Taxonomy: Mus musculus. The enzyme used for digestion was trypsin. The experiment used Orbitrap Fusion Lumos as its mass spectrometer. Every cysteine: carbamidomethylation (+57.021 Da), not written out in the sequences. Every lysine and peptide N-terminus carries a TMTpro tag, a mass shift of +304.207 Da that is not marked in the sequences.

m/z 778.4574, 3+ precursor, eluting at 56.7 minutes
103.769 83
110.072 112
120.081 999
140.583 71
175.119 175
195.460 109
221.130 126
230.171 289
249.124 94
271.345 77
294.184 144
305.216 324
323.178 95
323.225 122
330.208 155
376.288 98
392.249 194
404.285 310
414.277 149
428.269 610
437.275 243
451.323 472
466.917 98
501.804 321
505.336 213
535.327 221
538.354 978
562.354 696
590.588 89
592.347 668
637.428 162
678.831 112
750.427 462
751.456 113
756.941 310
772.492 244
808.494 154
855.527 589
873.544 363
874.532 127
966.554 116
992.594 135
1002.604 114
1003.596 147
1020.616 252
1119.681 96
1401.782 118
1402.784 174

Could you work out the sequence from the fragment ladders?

The precursor at m/z 778.4574 with charge 3+ has a neutral mass of 2332.350 Da.

Stepping through the y ions from the C-terminus, beginning from water plus a proton (19.018):
y1 451.323: +432.305 = K(+304.21)
y2 538.354: +87.031 = S
y3 637.428: +99.074 = V
y4 751.456: +114.028 = N
y5 808.494: +57.038 = G
y7 966.554: +158.060 = a gap that fits A + S, or G + T (order open)
From the final y ion to the whole peptide (MH+): 1366.80 = a gap of unknown composition

Take a proton (1.007) as the start and read the b series from the N-terminus:
b1 392.249: +391.242 = S with the terminal +304.21
b2 505.336: +113.087 = L/I
b3 562.354: +57.018 = G
b5 772.492: +210.138 = a gap that fits L/I + P (order open)
b6 873.544: +101.052 = T
b7 1020.616: +147.072 = F
b8 1119.681: +99.065 = V

Between the cleavages of b 1119.681 and y 966.554, by the precursor mass: 248.13 = a gap that fits F + T (order open)

Putting the steps together: SLG{210.138}TFV{248.13}{158.060}GNVSK. This is not a full sequence. L is written for L/I.

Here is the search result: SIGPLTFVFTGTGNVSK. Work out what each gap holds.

PL accounts for the 210.138 gap (calc. 210.137).
FT accounts for the 248.13 gap (calc. 248.116).
GT accounts for the 158.060 gap (calc. 158.069).
Total: 2332.329 Da calculated, 2332.350 Da from the precursor.

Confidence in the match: confident
Fragment matches: {"y1": 451.32, "y2": 538.35, "y3": 637.43, "y4": 751.46, "y5": 808.49, "y7": 966.55, "b1": 392.25, "b2": 505.34, "b3": 562.35, "b5": 772.49, "b6": 873.54, "b7": 1020.62, "b8": 1119.68, "b6-H2O": 855.53, "b7-H2O": 1002.60, "int(TF-CO)": 221.13, "int(TF)": 249.12, "imm F": 120.08, "tag ion": 305.22}